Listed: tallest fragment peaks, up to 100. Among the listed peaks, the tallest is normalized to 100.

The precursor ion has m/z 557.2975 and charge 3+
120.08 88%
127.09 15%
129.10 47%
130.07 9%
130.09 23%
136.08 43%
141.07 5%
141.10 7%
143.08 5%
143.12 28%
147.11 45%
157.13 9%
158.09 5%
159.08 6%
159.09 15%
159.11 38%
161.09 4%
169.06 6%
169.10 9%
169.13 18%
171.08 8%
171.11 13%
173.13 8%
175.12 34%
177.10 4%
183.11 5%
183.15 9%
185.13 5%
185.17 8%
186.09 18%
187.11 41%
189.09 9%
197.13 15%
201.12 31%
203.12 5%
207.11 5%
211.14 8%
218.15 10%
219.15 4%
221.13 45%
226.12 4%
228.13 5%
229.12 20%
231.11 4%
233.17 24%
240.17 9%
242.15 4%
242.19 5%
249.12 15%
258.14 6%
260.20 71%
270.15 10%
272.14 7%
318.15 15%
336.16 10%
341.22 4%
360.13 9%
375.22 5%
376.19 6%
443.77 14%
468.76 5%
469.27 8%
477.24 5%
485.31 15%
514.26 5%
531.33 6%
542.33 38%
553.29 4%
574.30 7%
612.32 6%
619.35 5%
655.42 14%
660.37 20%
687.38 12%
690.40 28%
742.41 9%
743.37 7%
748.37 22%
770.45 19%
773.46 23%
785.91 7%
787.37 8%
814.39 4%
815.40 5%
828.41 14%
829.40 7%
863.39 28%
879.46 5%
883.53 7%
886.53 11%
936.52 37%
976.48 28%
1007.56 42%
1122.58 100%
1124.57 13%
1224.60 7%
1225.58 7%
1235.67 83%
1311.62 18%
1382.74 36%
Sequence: VSTFLDAYIERDLK
How sure: 50%
Not ruled out: VSTFLDAYIERDIK (prob. 50%)
Precursor neutral mass: 1668.871 Da
Peak assignments (best match): y9 (1122.58), immonium F (120.08), y10 (1235.67), y2 (260.20), y1-H2O (129.10), y1 (147.11), int. TF-CO (221.13), immonium Y (136.08), y8 (1007.56), b2 (187.11), a2 (159.11), y7 (936.52), y11 (1382.74), int. LD-CO (201.12), y1-NH3 (130.09), y6 (773.46), int. LD (229.12), y5 (660.37), int. TF (249.12), int. STF-H2O (318.15), b3-H2O (270.15), int. STF (336.16), int. ST (189.09), y12^2 (742.41), b2-H2O (169.10), int. ST-H2O (171.08), int. RD (272.14), y13^2 (785.91), y4 (531.33), int. FLD (376.19), int. TFLD (477.24), y2-H2O (242.19), y3 (375.22), y7^2 (468.76), int. TF-H2O (231.11), int. ST-CO (161.09), y9-NH3^2 (553.29)

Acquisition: The biological material was derived from Enterobacter cloacae. Enzymatic digestion was performed using trypsin. Instrument: Q Exactive Plus. Fragment peaks have been charge-reduced to 1+ wherever their charge could be determined.